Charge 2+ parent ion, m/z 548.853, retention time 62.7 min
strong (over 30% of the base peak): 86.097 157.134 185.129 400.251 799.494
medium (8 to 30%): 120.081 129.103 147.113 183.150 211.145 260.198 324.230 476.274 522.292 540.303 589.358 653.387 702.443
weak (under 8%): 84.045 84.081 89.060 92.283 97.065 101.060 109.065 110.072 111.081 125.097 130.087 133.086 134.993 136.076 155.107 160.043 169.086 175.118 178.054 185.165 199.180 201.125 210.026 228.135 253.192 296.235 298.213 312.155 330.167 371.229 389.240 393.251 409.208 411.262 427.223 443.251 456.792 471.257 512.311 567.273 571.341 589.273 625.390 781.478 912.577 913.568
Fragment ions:
* 147.113 = y1 +K
* 260.198 = y2 +I
* 389.240 = y3 +E
* 476.274 = y4 +S
* 589.358 = y5 +L
* 702.443 = y6 +I
* 799.494 = y7 +P
* 400.251 = y7(2+)
* 912.577 = y8 +L
* 456.792 = y8(2+)
* 185.129 = b2 +AL
* 298.213 = b3 +L
* 129.103 = y1-H2O
* 130.087 = y1-NH3
* 371.229 = y3-H2O
* 571.341 = y5-H2O
* 781.478 = y7-H2O
* 157.134 = a2
* 183.150 = LP-CO internal
* 201.125 = LS internal
* 211.145 = LP internal
* 312.155 = LSE-H2O internal
* 324.230 = LLP internal
* 330.167 = LSE internal
* 411.262 = PILS internal
* 443.251 = ILSE internal
* 540.303 = PILSE internal
* 653.387 = PILSEI internal
* 84.045 = imm E-H2O
* 84.081 = imm K-NH3
* 86.097 = imm L/I
Potential peptides:
1. ALLPILSEIK: 99%
Modified residues: none
Chemical formula: C52H93N11O14
Matched intensity: 85%
Bond coverage: 8 of 9
From protein: ATP-grasp domain-containing protein (FUG_LOCUS477639, A0A2H3H0R5)
Protein positions: 666-675
Measured neutral mass: 1095.691 Da
Stretches of unproven order: A1-L2

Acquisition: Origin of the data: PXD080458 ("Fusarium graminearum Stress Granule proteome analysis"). Sample species: Fusarium graminearum. Sample conditions: extract: stress granule-enriched fraction. Digestion enzyme: trypsin. Acquired on Q Exactive.